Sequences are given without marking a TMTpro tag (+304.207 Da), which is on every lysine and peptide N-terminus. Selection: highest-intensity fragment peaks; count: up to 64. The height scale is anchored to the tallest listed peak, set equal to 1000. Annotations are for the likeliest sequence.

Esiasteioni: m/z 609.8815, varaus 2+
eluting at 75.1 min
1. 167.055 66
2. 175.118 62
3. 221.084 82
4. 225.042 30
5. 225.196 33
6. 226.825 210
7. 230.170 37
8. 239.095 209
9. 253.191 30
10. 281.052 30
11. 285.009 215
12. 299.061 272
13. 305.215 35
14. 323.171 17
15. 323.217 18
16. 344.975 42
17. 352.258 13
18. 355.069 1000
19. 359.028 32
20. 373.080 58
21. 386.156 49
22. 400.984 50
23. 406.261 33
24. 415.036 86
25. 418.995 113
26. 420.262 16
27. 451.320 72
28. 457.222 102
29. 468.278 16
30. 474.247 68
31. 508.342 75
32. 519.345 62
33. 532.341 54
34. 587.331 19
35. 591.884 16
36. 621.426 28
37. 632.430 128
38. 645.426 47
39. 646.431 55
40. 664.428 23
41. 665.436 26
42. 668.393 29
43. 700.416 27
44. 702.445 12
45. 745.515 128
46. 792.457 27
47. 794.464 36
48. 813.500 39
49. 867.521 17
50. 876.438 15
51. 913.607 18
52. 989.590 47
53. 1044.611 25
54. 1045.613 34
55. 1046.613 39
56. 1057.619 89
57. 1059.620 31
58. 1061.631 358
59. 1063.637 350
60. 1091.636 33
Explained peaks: 175.12 y(1) | 474.25 y(4) | 587.33 y(5) | 700.42 y(6) | 813.50 y(7) | 406.26 b(1) | 519.35 b(2) | 632.43 b(3) | 745.52 b(4) | 913.61 b(6) | 457.22 y(4)-NH3 | 305.22 whole tag
Interpretation: TILLPAMR, probability 90%
Chemical formula: C49[13C]7H100N12[15N]2O13S; Monoisotopic mass: 1217.7491 Da; Share of listed intensity explained: 14%; Bond coverage: 6 of 7; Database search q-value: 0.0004
Likely co-fragmented peptide: NILM[+15.9949]IGPTGVGK [z=3] - 451.32 y(1) | 508.34 y(2) | 532.34 b(2) | 645.43 b(3) | 664.43 y(4) | 792.46 b(4) | 1059.62 b(7)

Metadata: The proteins were cleaved with trypsin. Measurements were performed with Orbitrap Fusion Lumos as the instrument.